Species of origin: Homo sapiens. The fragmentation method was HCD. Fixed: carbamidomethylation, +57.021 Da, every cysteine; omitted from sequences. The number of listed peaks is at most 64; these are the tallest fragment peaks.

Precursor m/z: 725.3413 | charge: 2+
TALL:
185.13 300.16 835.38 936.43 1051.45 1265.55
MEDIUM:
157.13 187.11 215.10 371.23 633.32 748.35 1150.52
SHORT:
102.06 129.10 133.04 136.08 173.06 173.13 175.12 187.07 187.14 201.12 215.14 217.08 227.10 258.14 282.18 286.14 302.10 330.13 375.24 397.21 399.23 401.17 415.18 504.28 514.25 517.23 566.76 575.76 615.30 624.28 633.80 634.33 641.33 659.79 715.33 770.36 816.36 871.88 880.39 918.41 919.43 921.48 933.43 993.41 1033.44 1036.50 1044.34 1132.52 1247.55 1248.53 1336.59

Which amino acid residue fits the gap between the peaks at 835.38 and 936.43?
The residue mass of threonine (T) is 101.05, which matches the gap of 101.05.

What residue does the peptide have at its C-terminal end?
R, that is, arginine.

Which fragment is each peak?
{"1051.45": "y9", "300.16": "b3", "936.43": "y8", "835.38": "y7", "1265.55": "y11", "185.13": "b2", "187.11": "internal-DV-CO", "157.13": "a2", "371.23": "a4", "1150.52": "y10", "748.35": "y6", "633.32": "y5", "215.10": "internal-DV", "1033.44": "y9-H2O", "175.12": "y1", "1336.59": "y12", "375.24": "y3", "504.28": "y4", "330.13": "internal-DVD", "399.23": "b4", "514.25": "b5", "102.06": "imm E", "187.07": "internal-AD", "401.17": "internal-ADVD", "217.08": "internal-DT", "286.14": "internal-ADV", "173.13": "internal-SI-CO", "575.76": "y10²⁺", "201.12": "internal-SI", "1247.55": "y11-H2O", "1248.53": "y11-NH3", "615.30": "b6", "624.28": "y11-H2O²⁺", "1132.52": "y10-H2O", "517.23": "y9-H2O²⁺", "918.41": "y8-H2O", "659.79": "y12-H2O²⁺", "566.76": "y10-H2O²⁺"}

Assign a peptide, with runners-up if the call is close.
LADVDTSDEESIR (secure, 99%)

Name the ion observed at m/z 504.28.
The peak at m/z 504.28 is assigned to y4, which represents the last 4 residues (ESIR), charge 1+.

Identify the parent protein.
Melanophilin (MLPH, Q9BV36), residues 308 to 320.

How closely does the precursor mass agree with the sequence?
That is an error of +3.4 ppm, since the calculated m/z is 725.3388.